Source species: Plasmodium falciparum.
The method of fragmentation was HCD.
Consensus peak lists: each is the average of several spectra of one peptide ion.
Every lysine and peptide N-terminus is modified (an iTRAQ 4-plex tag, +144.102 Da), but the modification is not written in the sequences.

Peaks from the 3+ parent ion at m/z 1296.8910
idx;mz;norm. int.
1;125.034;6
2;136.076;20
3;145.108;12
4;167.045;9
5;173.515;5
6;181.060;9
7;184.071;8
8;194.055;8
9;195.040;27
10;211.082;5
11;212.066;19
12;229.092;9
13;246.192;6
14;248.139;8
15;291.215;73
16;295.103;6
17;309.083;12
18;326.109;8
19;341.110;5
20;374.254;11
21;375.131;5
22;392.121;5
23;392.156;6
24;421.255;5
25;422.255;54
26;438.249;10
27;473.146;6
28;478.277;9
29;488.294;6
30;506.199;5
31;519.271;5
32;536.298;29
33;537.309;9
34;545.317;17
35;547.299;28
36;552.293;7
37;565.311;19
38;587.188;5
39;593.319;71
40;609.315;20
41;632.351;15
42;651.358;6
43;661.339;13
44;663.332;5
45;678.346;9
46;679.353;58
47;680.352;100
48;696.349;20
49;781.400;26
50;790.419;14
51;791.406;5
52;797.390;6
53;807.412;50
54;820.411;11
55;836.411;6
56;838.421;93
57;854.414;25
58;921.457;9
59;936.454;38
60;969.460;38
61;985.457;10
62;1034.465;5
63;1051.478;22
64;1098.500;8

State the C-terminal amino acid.
Lysine, i.e. K.

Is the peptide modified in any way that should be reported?
Yes, namely oxidation on M16.

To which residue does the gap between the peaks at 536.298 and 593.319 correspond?
A residue mass of 57.021, that of glycine (G), matches the observed gap of 57.021.

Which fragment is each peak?
  291.22 y1
  422.26 y2
  536.30 y3
  593.32 y4
  680.35 y5
  781.40 y6
  838.42 y7
  969.46 y8
  1098.50 y9
  421.26 b2
  478.28 b3
  565.31 b4
  679.35 b5
  807.41 b6
  936.45 b7
  1051.48 b8
  519.27 y3-NH3
  820.41 y7-H2O
  547.30 b4-H2O
  661.34 b5-H2O
  537.31 a4
  651.36 a5
  229.09 int NN
  375.13 int NEM
  392.16 int NNY
  506.20 int NNNY
  136.08 immonium Y
  145.11 intact tag

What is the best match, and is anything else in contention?
1. LYGSNQEDETSTNNNM[Oxidation]NNNYVNNEMGTSGNMK	high

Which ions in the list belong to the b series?
b2, b3, b4, b5, b6, b7 and b8.

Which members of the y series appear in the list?
y1, y2, y3, y4, y5, y6, y7, y8 and y9.